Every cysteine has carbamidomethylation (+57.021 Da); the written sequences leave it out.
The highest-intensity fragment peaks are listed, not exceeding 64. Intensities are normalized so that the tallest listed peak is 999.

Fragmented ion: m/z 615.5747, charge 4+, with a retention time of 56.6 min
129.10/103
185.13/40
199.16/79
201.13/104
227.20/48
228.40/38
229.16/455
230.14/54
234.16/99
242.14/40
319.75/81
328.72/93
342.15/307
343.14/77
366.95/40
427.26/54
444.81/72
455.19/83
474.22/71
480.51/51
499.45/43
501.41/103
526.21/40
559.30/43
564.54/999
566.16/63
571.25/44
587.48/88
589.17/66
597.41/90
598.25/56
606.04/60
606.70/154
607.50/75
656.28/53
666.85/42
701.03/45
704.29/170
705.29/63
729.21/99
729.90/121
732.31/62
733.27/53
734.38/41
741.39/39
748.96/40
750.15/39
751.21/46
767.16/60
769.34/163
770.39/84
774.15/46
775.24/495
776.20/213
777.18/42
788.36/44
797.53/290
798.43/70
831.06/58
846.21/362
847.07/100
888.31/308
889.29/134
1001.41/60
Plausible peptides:
- LKESTPIPPAAEN[Deamidated]KLHPASGADSK, probability 0.75
Matched peaks: 129.10 is y1-H2O; 234.16 is y2; 242.14 is b2; 328.72 is b6²⁺; 559.30 is b5; 564.54 is y17³⁺ or y6; 656.28 is b6; 704.29 is y14-H2O²⁺ or b21³⁺; 732.31 is y8; 748.96 is y15²⁺; 769.34 is b7; 770.39 is b7 iso1; 797.53 is y16²⁺; 846.21 is y17²⁺

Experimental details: Proteins were subjected to digestion with trypsin. Frag. method: HCD. Fragments were measured at unit resolution, so match them within 0.5 m/z.